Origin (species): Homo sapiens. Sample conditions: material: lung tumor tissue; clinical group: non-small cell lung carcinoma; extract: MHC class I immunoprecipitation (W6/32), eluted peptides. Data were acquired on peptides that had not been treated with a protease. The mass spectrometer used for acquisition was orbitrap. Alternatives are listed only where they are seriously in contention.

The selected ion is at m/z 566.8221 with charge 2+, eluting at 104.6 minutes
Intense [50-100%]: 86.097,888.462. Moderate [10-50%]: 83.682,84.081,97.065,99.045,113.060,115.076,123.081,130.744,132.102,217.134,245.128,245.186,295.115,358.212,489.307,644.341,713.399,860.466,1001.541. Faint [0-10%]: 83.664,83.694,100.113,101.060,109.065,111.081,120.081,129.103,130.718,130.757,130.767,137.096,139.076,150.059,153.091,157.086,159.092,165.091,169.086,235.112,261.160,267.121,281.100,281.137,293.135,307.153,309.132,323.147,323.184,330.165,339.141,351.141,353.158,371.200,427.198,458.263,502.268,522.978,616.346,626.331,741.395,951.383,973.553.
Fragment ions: 132.102 [y1 +I], 245.186 [y2 +L], 489.307 [y4 +PF], 458.263 [b4], 644.341 [b5 +W], 741.395 [b6 +P], 371.200 [b6++], 888.462 [b7 +F], 1001.541 [b8 +L], 626.331 [b5-H2O], 616.346 [a5], 713.399 [a6], 860.466 [a7], 973.553 [a8], 217.134 [internal PF-CO], 245.128 [internal PF], 261.160 [internal FL], 330.165 [internal ESL], 358.212 [internal PFL], 84.081 [imm(K-NH3)], 86.097 [imm(L/I)], 120.081 [imm(F)], 159.092 [imm(W)]
Suggested sequence: KESLWPFLI (0.99)
PTMs: none
Precursor error: -2.8 ppm
Bond coverage: 5 of 8
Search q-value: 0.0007
From protein: Methionine adenosyltransferase 2 subunit beta (MAT2B, Q9NZL9)
Neutral mass: 1131.630 Da
Residues whose order the peaks leave open: K1-L4